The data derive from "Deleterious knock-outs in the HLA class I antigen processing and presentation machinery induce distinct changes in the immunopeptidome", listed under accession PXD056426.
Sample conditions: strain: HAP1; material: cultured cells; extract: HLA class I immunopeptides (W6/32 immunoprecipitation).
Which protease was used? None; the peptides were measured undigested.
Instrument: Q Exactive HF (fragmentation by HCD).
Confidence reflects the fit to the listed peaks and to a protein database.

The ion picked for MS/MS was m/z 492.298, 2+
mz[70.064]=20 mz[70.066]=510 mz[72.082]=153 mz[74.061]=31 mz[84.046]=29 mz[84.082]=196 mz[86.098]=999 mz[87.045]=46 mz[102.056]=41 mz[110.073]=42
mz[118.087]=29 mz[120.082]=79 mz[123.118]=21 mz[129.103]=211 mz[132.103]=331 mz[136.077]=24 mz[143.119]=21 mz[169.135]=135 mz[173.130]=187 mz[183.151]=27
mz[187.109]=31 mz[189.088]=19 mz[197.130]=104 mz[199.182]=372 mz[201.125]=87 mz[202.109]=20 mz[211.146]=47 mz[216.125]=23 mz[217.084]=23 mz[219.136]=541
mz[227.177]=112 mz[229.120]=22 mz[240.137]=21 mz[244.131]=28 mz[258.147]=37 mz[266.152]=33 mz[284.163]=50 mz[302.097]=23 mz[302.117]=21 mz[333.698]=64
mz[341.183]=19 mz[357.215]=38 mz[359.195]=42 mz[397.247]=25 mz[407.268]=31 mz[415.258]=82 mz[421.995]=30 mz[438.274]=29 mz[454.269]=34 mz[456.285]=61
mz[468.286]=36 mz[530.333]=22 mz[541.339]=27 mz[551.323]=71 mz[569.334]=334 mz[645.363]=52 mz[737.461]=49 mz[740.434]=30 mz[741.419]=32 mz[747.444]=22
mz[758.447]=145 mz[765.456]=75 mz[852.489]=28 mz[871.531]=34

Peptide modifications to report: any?
No, none.

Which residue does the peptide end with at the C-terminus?
The residue is leucine or isoleucine (L/I).

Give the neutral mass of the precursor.
982.581 Da, i.e. (m/z − 1.00728) × 2.

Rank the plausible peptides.
#1 KETPLPVSL [secure, 99%]

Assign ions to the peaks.
  86.098 imm. L/I
  219.136 y2
  569.334 b5
  132.103 y1
  84.082 imm. K-NH3
  72.082 imm. V
  169.135 int PV-CO
  197.130 int PV
  201.125 y2-H2O
  415.258 y4
  765.456 b7
  551.323 b5-H2O
  333.698 b6++
  284.163 int PVS
  737.461 a7
  211.146 int PL
  359.195 b3
  102.056 imm. E
  258.147 b2
  266.152 int PVS-H2O
  407.268 int PLPV
  187.109 int VS
  74.061 imm. T
  84.046 imm. E-H2O
  852.489 b8
  183.151 int PL-CO
  541.339 a5
  397.247 y4-H2O
  747.444 b7-H2O
  240.137 b2-H2O
  70.064 imm. P
  341.183 b3-H2O

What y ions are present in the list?
y1, y2 and y4.

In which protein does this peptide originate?
Protein TASOR 2 (TASOR2, Q5VWN6), residues 1143 to 1151.

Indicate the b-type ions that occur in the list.
b2, b3, b5, b6, b7 and b8.

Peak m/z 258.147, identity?
m/z 258.147: b2, the first 2 residues (KE), charge 1+.